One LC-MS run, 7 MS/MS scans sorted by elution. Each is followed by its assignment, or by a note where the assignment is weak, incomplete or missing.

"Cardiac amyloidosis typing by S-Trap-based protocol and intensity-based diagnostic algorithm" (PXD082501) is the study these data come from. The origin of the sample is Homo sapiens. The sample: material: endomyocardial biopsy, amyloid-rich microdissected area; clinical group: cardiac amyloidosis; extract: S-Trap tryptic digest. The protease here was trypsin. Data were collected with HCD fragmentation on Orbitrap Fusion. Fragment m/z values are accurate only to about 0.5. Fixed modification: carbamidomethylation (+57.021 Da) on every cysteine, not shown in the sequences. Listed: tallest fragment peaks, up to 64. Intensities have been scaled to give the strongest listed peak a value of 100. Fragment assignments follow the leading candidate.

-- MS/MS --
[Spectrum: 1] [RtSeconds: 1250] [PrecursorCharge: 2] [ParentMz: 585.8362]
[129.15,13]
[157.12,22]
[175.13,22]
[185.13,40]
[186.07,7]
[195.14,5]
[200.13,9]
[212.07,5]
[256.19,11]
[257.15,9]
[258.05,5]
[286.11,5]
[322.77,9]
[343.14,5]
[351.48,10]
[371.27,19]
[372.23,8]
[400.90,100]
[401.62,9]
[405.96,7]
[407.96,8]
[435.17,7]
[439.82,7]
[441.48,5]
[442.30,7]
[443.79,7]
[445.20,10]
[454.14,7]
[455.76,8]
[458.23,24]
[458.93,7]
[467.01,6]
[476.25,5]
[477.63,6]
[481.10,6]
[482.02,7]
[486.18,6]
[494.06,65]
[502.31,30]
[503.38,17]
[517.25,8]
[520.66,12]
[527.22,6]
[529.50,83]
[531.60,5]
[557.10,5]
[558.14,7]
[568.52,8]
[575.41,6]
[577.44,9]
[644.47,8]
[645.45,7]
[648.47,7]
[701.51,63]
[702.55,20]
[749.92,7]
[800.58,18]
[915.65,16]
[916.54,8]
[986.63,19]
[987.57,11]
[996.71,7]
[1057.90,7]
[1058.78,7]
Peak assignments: [(157.12, "y1-H2O or a2"), (175.13, "y1"), (185.13, "b2"), (256.19, "b3"), (286.11, "y2-NH3"), (322.77, "y6++"), (351.48, "y7++"), (371.27, "b4"), (400.90, "y8++"), (442.30, "a5"), (445.20, "y4"), (458.23, "y9++"), (494.06, "y10++"), (502.31, "y5"), (527.22, "b6"), (529.50, "y11++"), (644.47, "y6"), (701.51, "y7"), (702.55, "y7 13C"), (800.58, "y8"), (915.65, "y9"), (916.54, "y9 13C"), (986.63, "y10"), (987.57, "y10 13C"), (996.71, "b11")]
Ranking:
#1 LAADVGK[+14.0157]GAAQR: probable
Elemental formula: C49H87N17O16; Theoretical neutral mass: 1169.6517 Da; Organism: Homo sapiens

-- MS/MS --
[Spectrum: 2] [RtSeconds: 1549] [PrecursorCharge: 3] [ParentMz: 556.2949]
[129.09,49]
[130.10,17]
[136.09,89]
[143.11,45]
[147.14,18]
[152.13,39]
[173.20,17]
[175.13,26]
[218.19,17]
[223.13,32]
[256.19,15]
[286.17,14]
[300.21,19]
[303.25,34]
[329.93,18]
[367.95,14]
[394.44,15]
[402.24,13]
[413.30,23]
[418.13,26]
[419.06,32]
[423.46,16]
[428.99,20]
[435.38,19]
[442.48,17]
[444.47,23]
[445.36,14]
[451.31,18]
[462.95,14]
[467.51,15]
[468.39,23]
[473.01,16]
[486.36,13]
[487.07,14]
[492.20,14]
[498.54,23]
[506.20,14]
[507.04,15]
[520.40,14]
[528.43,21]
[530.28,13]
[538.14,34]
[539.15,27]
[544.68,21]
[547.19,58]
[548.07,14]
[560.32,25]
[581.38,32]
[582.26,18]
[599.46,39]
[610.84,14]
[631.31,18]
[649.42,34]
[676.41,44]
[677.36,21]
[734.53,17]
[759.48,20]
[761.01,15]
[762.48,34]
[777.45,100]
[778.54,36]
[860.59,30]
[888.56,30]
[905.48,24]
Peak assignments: [(129.09, "y1-H2O or b2++"), (136.09, "imm(Y)"), (147.14, "y1"), (152.13, "y2++"), (256.19, "b2"), (300.21, "b5++"), (303.25, "y2"), (530.28, "y4-NH3"), (547.19, "y4"), (548.07, "y4 13C"), (581.38, "b5-H2O"), (599.46, "b5"), (676.41, "y5"), (677.36, "y5 13C"), (761.01, "b12++"), (762.48, "b6"), (777.45, "y6 or y12++"), (905.48, "y7")]
Ranking:
#1 IK[+14.0157]ELTYQTEEDRK: favoured
#2 IKE[+14.0157]LTYQTEEDRK: outside chance
Organism: Homo sapiens

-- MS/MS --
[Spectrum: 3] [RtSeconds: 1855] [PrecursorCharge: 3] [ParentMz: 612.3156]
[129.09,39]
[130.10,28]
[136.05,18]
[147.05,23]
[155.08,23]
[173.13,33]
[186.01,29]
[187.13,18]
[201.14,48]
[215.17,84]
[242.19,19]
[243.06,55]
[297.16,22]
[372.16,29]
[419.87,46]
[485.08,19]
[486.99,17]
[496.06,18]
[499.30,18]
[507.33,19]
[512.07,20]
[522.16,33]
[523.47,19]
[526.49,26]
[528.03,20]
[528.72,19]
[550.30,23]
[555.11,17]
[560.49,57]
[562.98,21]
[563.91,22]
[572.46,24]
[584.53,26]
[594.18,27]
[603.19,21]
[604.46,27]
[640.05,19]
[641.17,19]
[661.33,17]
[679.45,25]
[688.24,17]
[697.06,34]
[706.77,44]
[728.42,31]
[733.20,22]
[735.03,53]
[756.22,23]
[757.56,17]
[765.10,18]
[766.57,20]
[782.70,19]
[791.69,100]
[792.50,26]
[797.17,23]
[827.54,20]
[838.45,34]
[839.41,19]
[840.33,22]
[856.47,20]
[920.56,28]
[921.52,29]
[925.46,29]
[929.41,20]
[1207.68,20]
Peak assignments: [(129.09, "y1-H2O"), (147.05, "y1"), (215.17, "a2"), (243.06, "b2"), (372.16, "b3"), (522.16, "b11++"), (550.30, "y4"), (604.46, "y10++"), (640.05, "y11++"), (661.33, "y5-H2O"), (679.45, "y5"), (697.06, "y13++"), (765.10, "b15-H2O++"), (797.17, "y15++"), (920.56, "y7"), (1207.68, "y10")]
Ranking:
#1 LEEAGGATSVQIEM[+15.9949]NK[+14.0157]K: probable
Elemental formula: C76H131N21O29S; Theoretical neutral mass: 1833.9142 Da

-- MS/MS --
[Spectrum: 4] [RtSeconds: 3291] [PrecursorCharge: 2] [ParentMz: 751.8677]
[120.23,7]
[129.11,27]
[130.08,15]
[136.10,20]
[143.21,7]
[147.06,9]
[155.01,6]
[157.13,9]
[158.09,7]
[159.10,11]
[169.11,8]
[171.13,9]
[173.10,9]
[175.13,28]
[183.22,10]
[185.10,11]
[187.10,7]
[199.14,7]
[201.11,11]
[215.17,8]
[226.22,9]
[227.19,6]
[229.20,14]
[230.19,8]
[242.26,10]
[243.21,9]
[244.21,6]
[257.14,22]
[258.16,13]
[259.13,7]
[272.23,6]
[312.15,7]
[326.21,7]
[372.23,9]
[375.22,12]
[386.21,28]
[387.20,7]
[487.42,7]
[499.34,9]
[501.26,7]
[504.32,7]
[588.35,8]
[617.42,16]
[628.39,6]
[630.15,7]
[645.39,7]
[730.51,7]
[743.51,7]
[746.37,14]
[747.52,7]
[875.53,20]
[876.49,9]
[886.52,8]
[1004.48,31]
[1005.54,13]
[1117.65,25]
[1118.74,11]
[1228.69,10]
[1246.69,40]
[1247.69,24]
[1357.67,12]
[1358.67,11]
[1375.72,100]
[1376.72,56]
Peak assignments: [(157.13, "y1-H2O"), (175.13, "y1"), (229.20, "a2"), (257.14, "b2"), (375.22, "y3"), (386.21, "b3"), (387.20, "b3 13C"), (499.34, "b4"), (504.32, "y4"), (617.42, "y5"), (628.39, "b5"), (746.37, "y6"), (747.52, "y6 13C"), (875.53, "y7"), (876.49, "y7 13C"), (886.52, "b7"), (1004.48, "y8"), (1005.54, "y8 13C"), (1117.65, "y9"), (1118.74, "y9 13C"), (1246.69, "y10"), (1247.69, "y10 13C")]
Ranking:
#1 IE[+14.0157]ELEEEIEAER: uncertain
#2 IE[+14.0157]ELEEELEAER: uncertain

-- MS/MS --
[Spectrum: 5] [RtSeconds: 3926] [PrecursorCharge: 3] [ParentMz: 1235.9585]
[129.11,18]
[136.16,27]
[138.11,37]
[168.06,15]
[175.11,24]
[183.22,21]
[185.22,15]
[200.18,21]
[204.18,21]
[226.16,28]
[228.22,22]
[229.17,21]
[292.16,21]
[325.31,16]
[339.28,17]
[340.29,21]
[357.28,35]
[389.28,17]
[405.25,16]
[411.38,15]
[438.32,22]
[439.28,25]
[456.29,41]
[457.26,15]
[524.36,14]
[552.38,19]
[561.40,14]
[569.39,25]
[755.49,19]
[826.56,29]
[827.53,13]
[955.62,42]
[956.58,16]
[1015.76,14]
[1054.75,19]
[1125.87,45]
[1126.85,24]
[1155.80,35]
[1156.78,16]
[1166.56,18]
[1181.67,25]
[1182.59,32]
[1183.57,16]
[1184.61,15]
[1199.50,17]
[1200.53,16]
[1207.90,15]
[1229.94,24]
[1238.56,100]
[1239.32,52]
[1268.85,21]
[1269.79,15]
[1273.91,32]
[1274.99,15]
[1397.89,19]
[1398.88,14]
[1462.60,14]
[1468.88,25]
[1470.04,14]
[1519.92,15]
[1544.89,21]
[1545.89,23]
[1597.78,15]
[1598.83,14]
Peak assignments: [(175.11, "y1"), (200.18, "a2"), (228.22, "b2"), (339.28, "b3-H2O"), (340.29, "b3-NH3"), (357.28, "b3"), (389.28, "y3"), (438.32, "b4-H2O"), (439.28, "b4-NH3"), (456.29, "b4"), (457.26, "b4 13C"), (552.38, "b5-NH3"), (561.40, "y5"), (569.39, "b5"), (755.49, "y7"), (826.56, "y8"), (827.53, "y8 13C"), (955.62, "y9"), (956.58, "y9 13C"), (1054.75, "y10 or b21++"), (1125.87, "y21++"), (1155.80, "y11"), (1156.78, "y11 13C"), (1238.56, "y24++"), (1268.85, "y12"), (1269.79, "y12 13C"), (1273.91, "y25++"), (1397.89, "y13"), (1398.88, "y13 13C"), (1468.88, "y14"), (1470.04, "y14 13C"), (1597.78, "y15"), (1598.83, "y15 13C")]
Ranking:
#1 QVEVIVDTGAM[+15.9949]APGAPQVQAEEAELTVEAGHTATLR via the M+1 peak: favoured
#2 QVEVIVDTGAM[+15.9949]APGAPQ[+0.9840]VQAEEAELTVEAGHTATLR: outside chance
#3 QVEVIVDTGAM[+15.9949]APGAPQVQ[+0.9840]AEEAELTVEAGHTATLR: outside chance
Organism: Homo sapiens

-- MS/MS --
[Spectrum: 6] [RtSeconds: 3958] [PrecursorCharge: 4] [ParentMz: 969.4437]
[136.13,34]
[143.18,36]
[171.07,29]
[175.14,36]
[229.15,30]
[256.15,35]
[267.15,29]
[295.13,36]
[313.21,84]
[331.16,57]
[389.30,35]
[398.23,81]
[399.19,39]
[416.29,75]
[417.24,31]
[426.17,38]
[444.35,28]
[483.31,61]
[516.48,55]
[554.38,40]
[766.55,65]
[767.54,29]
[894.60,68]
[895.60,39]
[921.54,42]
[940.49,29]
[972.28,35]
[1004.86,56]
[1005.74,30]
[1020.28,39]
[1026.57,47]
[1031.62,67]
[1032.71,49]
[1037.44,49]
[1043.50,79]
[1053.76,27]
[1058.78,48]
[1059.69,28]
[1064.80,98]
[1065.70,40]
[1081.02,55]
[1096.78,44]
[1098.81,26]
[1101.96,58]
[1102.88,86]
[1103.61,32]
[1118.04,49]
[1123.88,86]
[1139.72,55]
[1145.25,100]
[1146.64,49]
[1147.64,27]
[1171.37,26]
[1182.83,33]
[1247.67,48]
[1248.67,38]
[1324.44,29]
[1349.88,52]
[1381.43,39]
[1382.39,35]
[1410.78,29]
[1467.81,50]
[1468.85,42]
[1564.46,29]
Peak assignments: [(136.13, "imm(Y)"), (175.14, "y1"), (256.15, "b3-H2O"), (313.21, "b4-H2O"), (331.16, "b4"), (389.30, "y3"), (444.35, "b5"), (483.31, "b6-H2O"), (516.48, "y8++"), (554.38, "b7-H2O"), (766.55, "y6"), (767.54, "y6 13C"), (894.60, "y7"), (895.60, "y7 13C"), (921.54, "y15++ or y22+++"), (972.28, "y16++"), (1031.62, "y8"), (1032.71, "y8 13C"), (1102.88, "y18++"), (1146.64, "y9"), (1147.64, "y9 13C"), (1171.37, "y19++"), (1247.67, "y10"), (1248.67, "y10 13C"), (1381.43, "y22++"), (1410.78, "y11"), (1467.81, "y12"), (1468.85, "y12 13C")]
Ranking:
#1 EGSGIGAIDSNLDW[+31.9898]SHNFTNM[+15.9949]LGYTDHQFTELTR: favoured

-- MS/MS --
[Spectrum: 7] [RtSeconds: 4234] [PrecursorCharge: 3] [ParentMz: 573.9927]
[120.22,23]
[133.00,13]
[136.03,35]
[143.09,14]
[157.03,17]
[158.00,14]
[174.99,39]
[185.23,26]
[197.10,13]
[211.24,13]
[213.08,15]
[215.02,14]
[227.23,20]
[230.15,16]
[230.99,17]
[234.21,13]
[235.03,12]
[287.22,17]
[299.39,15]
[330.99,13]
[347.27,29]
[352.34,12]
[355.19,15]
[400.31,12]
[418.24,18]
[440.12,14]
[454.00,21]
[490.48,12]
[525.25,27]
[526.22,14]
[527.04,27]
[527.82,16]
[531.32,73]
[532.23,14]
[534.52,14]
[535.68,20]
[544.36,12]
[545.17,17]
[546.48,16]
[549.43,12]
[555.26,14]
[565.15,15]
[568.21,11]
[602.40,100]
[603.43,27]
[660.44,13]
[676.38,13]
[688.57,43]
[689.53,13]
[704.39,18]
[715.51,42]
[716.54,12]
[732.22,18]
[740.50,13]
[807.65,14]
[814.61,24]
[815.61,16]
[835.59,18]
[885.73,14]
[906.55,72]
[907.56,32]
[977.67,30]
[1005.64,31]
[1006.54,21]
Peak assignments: [(120.22, "imm(F)"), (136.03, "imm(Y)"), (185.23, "b1"), (347.27, "y3"), (454.00, "b7++"), (531.32, "y5"), (532.23, "y5 13C"), (568.21, "precursor-H2O+++"), (602.40, "y6"), (603.43, "y6 13C"), (660.44, "a5"), (688.57, "b5"), (689.53, "b5 13C"), (715.51, "y7"), (716.54, "y7 13C"), (814.61, "y8"), (815.61, "y8 13C"), (835.59, "b6"), (885.73, "y9"), (906.55, "b7"), (907.56, "b7 13C"), (1005.64, "b8"), (1006.54, "b8 13C")]
Ranking:
#1 [+27.9949]-RVIQYFAVIAAIGDR: favoured